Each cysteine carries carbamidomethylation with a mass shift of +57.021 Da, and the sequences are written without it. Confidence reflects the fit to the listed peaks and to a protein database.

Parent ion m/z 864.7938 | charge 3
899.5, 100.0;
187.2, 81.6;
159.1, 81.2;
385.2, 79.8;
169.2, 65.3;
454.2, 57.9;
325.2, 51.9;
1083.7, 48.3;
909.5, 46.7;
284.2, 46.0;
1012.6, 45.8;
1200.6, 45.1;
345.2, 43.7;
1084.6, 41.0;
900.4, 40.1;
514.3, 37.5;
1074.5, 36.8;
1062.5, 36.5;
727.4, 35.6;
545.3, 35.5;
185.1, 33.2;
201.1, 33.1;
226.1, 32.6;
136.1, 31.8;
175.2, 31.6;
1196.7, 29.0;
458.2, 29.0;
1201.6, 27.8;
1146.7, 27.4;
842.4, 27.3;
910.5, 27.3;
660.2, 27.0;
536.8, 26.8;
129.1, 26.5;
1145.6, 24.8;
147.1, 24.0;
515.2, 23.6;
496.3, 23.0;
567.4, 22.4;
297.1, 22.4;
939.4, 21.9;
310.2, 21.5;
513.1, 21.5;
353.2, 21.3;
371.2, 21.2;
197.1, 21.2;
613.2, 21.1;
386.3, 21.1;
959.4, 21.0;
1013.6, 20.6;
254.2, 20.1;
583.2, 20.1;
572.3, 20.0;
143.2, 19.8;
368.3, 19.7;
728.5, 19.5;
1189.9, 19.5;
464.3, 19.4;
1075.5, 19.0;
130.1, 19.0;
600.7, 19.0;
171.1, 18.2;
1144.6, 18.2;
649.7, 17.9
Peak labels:
- y8, 899.5
- y3, 385.2
- b5, 454.2
- y10, 1083.7
- b9, 909.5
- b3, 284.2
- y9, 1012.6
- b12, 1200.6
- y10 isotope, 1084.6
- y8 isotope, 900.4
- y4, 514.3
- y6, 727.4
- a2, 185.1
- imm Y, 136.1
- y1, 175.2
- y11, 1196.7
- b12 isotope, 1201.6
- y7, 842.4
- b9 isotope, 910.5
- b10++, 536.8
- y4-H2O, 496.3
- y5, 613.2
- y3 isotope, 386.3
- y9 isotope, 1013.6
- b6, 583.2
- b11++, 572.3
- y3-NH3, 368.3
- y6 isotope, 728.5
- b12++, 600.7
- b13++, 649.7
Candidate: DPALGELNVYAGPVLAIGDNVEPLR, probability 99%
Modified residues: none
Elemental formula: C116H186N30O37
Precursor error: +0.0 ppm
Explained intensity: 51%
Bond coverage: 18 of 24
Neutral mass: 2591.360 Da
Residues the ladder does not order: D1-A3, L4-G5, L7-V9, P23-L24

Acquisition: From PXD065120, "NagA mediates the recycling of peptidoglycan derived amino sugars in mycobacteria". Organism of origin: Mycolicibacterium smegmatis. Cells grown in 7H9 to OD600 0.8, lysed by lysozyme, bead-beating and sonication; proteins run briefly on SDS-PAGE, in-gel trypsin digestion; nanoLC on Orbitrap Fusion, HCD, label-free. Recorded for this sample: material: whole cells; medium: Middlebrook 7H9; time: mid-exponential phase (OD600 0.8); genotype: wild type. Peptides were generated by digestion with trypsin. Instrument | Orbitrap Fusion. The fragment scans are low resolution (about ±0.5 m/z).